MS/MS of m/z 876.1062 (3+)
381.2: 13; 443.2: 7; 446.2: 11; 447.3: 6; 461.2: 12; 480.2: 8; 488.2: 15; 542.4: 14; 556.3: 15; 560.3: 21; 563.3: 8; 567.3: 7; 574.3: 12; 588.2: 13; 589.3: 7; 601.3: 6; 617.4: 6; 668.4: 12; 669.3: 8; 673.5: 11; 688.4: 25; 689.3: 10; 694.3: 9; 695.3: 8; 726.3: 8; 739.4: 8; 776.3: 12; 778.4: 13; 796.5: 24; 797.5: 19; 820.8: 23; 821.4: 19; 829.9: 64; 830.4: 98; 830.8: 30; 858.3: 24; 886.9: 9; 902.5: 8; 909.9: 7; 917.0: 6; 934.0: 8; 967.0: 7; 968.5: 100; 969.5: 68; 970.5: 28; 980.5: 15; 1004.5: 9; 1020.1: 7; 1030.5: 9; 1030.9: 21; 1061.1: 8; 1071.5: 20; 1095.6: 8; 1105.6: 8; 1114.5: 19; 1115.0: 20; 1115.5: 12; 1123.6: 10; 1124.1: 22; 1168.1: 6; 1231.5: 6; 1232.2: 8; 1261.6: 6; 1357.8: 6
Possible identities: {"AVIEQGQEIPYQQATSSGATSVSFK": "90%"}
Modified residues: none; Chemical formula: C114H180N30O41; Monoisotopic mass: 2625.2922 Da; Mass error: +1.7 ppm; Intensity explained: 40%; Measured neutral mass: 2625.297 Da; Stretches of unproven order: A1-Q7, P10-A14, T15-S17, S23-K25
Assigned peaks:
ion	m/z
y3	381.2
y4	480.2
y5	567.3
y6	668.4
y7	739.4
y8	796.5
y11	1071.5
y16(2+)	830.4
y17(2+)	886.9
b7	726.3
b9	968.5
b20(2+)	1030.5
b22(2+)	1123.6
b22-H2O(2+)	1114.5
b24-H2O(2+)	1231.5
b14(2+) or y8-H2O	778.4
b9 13C	969.5

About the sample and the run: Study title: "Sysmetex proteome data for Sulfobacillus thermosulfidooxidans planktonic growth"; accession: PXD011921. Sample details: organism: Sulfobacillus thermosulfidooxidans; strain: DSM 9293; genome: GCF_900176145.1; material: planktonic cells. Digestion enzyme: trypsin. Instrument: LTQ Orbitrap Elite. Fragment masses are of low resolution, good to about 0.5 m/z.